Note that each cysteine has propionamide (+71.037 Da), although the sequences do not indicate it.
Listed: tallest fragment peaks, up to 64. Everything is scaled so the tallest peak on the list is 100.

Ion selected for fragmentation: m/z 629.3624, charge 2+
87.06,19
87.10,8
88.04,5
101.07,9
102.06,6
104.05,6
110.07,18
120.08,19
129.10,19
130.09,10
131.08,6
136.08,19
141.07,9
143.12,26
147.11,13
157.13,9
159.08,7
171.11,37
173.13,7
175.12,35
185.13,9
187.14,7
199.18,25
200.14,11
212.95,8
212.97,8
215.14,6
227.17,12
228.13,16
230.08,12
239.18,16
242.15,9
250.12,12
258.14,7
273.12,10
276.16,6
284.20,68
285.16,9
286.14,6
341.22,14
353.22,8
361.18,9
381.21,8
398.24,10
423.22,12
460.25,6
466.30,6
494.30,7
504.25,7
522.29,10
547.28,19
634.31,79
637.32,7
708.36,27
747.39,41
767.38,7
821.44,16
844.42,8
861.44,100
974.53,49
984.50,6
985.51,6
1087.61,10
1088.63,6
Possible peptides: {"GIIINISSVADR": 0.99}
Modifications: none
Precursor error: +1.1 ppm
Matched intensity: 60%
Cleavages seen: 9 of 11
Measured neutral mass: 1256.710 Da
Peak annotations: imm N (87.06); imm D (88.04); a2 (143.12); b2 (171.11); y1 (175.12); int(II-CO) (199.18); int(IN-CO) (200.14); int(II) (227.17); int(IN) (228.13); int(SVA) (258.14); y2-NH3 (273.12); b3 (284.20); int(VAD) (286.14); int(IIN) (341.22); y3 (361.18); y4 (460.25); b5-NH3 (494.30); y5 (547.28); y6 (634.31); y7 (747.39); y8 (861.44); y9 (974.53); y10 (1087.61)

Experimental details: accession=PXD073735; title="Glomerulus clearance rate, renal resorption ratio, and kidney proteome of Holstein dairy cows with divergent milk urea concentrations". This sample is of Bos taurus origin. Conditions of this sample: strain: German Holstein; material: kidney cortex and medulla; medium: total mixed ration, 15% crude protein. Protease: trypsin. Instrument | Q Exactive HF.